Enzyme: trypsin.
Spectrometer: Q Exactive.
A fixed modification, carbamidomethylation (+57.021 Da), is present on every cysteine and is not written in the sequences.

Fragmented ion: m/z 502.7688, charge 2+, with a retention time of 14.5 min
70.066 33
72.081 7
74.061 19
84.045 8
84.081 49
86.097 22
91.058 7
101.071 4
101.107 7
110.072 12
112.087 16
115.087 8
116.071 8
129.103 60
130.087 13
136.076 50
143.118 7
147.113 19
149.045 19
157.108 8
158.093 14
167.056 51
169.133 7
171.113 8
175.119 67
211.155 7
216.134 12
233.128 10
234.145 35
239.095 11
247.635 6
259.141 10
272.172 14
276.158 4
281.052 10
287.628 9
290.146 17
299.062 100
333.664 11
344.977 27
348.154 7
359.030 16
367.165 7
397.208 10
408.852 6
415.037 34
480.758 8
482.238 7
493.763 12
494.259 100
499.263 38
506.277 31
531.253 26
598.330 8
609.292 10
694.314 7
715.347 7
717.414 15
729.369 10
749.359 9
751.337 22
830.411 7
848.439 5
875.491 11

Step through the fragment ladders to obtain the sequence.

The neutral mass is 1003.523 Da for the 2+ precursor at m/z 502.7688.

Take water plus a proton (19.018) as the start and read the y series from the C-terminus:
y1 175.119: +156.101 = R
y? 506.277: +331.158 = a stretch of undetermined residues
y? 749.359: +243.082 = a gap that fits D + Q, or E + N, or G + W (order open)
y? 848.439: +99.080 = V
From: last y ion; to: whole peptide (MH+); difference: 156.09 = R

b ladder, starting at 1.007 for a proton, read from the N-terminus:
b? 499.263: +498.256 = a stretch of undetermined residues
b? 598.330: +99.067 = V
b? 729.369: +131.039 = M
b? 830.411: +101.042 = T
Subtracting water and the last b ion from MH+: 156.11 = R

Together the steps give RV{243.082}VMTR, with each open stretch written as its mass.

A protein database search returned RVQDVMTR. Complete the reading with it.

243.082: QD, 243.086 by calculation
Whole peptide: calculated 1003.523 Da, measured 1003.523.

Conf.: almost certain, 99%
Annotation: imm V 72.081 | imm T 74.061 | imm Q-NH3 84.045 | imm Q 101.071 | imm R-NH3 112.087 | y1-H2O+ 157.108 | y1-NH3+ 158.093 | y1+ 175.119 | y2-NH3+ 259.141 | b4-NH3+ 482.238 | parent-H2O++ 493.763 | parent-NH3++ 494.259 | b4+ 499.263 | y4+ 506.277 | b5+ 598.330 | b6+ 729.369 | y6+ 749.359 | b7+ 830.411 | y7+ 848.439
Likely also present: TSRGEYGM(+15.99)DPYSK (3+), giving y1+ 147.113 | y2+ 234.145 | y3+ 397.208 | b5+ 531.253 | y5+ 609.292 | b6+ 694.314 | b7+ 751.337